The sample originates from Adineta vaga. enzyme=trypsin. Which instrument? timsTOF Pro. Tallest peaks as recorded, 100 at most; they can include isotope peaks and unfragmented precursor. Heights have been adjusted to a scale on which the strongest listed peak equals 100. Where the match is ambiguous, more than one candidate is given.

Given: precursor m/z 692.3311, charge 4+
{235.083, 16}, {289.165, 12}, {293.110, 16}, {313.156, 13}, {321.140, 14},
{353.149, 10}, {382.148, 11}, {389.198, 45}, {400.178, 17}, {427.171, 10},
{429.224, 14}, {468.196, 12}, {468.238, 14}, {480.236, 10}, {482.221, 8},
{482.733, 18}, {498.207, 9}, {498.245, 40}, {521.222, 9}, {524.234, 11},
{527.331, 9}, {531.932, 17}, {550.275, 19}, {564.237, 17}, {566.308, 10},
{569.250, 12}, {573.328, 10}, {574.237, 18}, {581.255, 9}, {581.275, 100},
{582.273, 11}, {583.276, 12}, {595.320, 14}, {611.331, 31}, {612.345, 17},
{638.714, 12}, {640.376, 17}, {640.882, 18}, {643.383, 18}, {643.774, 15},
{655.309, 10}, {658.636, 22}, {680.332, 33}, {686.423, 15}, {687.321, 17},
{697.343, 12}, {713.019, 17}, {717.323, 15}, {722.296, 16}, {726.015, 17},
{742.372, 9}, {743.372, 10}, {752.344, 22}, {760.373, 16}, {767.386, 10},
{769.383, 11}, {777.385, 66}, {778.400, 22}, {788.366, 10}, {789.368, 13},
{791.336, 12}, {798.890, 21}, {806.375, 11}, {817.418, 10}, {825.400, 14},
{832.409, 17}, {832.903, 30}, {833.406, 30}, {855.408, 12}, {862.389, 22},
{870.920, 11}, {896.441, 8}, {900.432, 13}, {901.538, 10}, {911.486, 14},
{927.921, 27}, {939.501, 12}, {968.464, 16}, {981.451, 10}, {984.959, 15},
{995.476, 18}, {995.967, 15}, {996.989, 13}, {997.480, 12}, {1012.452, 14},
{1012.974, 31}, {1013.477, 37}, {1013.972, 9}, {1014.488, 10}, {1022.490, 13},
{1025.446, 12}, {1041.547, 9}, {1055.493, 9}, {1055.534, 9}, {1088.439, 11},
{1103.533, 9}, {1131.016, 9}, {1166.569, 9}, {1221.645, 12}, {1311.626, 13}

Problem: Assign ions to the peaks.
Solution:
- y2+, 289.165
- y4+, 581.275
- y5+, 680.332
- y6+, 777.385
- y6++, 389.198
- y8+, 1103.533
- y10+, 1311.626
- y14++, 927.921
- y16++, 1012.974
- b4+, 498.245
- b5+, 611.331
- b6+, 742.372
- b14++, 832.409
- b16++, 995.476
- y4-NH3+, 564.237
- y6-NH3+, 760.373
- b2-NH3+, 235.083
- b3-NH3+, 382.148
- b4-H2O+, 480.236
- b13-NH3++, 788.366
- b19-NH3++, 1166.569
- y4+ 13C, 582.273
- b14++ 13C, 832.903
- b14++ 13C2, 833.406
- y16++ 13C, 1013.477
- y16++ 13C2, 1013.972

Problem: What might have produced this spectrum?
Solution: NHFVIMGIDLWEHAYYPVYENR [99%]

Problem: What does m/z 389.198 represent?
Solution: m/z 389.198 is assigned as y6++, that is, the last 6 residues (PVYENR), charge 2+.